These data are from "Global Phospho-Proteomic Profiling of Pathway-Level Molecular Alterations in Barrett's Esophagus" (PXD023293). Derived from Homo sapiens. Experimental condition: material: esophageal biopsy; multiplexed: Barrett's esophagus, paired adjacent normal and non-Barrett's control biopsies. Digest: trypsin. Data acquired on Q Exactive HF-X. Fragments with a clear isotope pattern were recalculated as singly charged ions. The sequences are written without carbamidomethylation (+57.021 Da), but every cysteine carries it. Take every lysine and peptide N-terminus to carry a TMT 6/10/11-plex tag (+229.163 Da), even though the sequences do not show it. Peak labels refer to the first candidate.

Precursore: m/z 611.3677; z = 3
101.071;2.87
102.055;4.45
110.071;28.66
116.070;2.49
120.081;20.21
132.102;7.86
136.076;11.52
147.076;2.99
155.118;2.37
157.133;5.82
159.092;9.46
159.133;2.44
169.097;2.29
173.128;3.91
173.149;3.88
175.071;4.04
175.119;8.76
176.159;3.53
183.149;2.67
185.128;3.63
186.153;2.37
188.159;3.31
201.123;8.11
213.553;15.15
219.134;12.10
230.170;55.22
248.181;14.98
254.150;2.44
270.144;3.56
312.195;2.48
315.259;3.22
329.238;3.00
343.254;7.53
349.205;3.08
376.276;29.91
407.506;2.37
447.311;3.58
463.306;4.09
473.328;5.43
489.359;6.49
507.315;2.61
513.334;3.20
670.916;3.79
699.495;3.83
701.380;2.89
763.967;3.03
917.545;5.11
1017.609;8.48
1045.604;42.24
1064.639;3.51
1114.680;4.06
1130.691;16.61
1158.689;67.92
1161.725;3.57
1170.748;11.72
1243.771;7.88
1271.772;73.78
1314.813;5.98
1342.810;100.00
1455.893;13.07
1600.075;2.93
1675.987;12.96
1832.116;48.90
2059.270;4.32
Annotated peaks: y1 at 132.10, y2 at 219.13, b4 at 917.55, b5 at 1045.60, b6 at 1158.69, b7 at 1271.77, b8 at 1342.81, b9 at 1455.89, b10²⁺ at 763.97, y2-H2O at 201.12, a5 at 1017.61, a6 at 1130.69, a7 at 1243.77, a8 at 1314.81, internal-SS-CO at 147.08, internal-LA-CO at 157.13, internal-SS at 175.07, internal-LA at 185.13, imm(Q) at 101.07, imm(E) at 102.06, cleaved tag at 230.17
Leading candidate: SEKNQLLAIASSL (confidence 99%)
Chemical formula: C75[13C]8H144N18[15N]2O25; Precursor mass error: -0.4 ppm; Explained intensity: 58%; Bond coverage: 9 of 12; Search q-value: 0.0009; From protein: Propionyl-CoA carboxylase alpha chain, mitochondrial (PCCA, P05165); Location: 520-532; Order taken from the database: S1-N4